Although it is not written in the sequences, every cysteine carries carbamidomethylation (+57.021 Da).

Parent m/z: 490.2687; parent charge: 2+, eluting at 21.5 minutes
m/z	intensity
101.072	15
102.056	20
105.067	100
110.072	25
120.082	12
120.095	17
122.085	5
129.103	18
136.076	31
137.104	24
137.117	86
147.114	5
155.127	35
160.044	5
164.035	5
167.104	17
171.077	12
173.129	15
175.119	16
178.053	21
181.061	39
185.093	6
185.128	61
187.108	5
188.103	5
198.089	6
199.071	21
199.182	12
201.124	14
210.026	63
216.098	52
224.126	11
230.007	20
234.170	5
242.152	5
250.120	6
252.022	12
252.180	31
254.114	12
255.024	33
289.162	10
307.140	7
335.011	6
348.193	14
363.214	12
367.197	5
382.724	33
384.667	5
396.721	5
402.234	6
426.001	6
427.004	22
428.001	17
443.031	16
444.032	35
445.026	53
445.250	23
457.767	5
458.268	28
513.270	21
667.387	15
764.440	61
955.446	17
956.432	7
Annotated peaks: immonium Q at 101.072; y(1)-H2O at 137.117; y(1) at 155.127; a(2) at 188.103; b(2)-H2O at 198.089; b(2)-NH3 at 199.071; b(2) at 216.098; y(2)-H2O at 234.170; y(2) at 252.180; y(3)-NH3 at 363.214; y(7)++ at 382.724; internal-PSSLQ at 513.270; y(6) at 667.387; y(7) at 764.440
Interpretation: SQPSSLQPK(+8.01)
Match confidence: almost certain
Mods: a heavy SILAC label on K9 | Elemental formula: C35[13C]6H70N10[15N]2O15 | Calculated monoisotopic mass: 978.5226 Da | Share of listed intensity explained: 30% | Backbone bonds with an ion: 4 of 8 | Source protein: Ubiquitin-associated protein 2 (UBAP2, Q5T6F2) | Position in protein: 1095-1103 | Observed mass: 978.523 Da | Order not fixed by the main ion series: S1-Q2, S4-Q7

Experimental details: Recorded for this sample: organism: Homo sapiens; hepatitis C virus; strain: Huh7.5; material: cell lysate streptavidin pull-down; extract: biotinylated proteins, streptavidin enrichment, in-gel trypsin digest. Digest: trypsin. MS2 spectra: HCD, acquired on Q Exactive.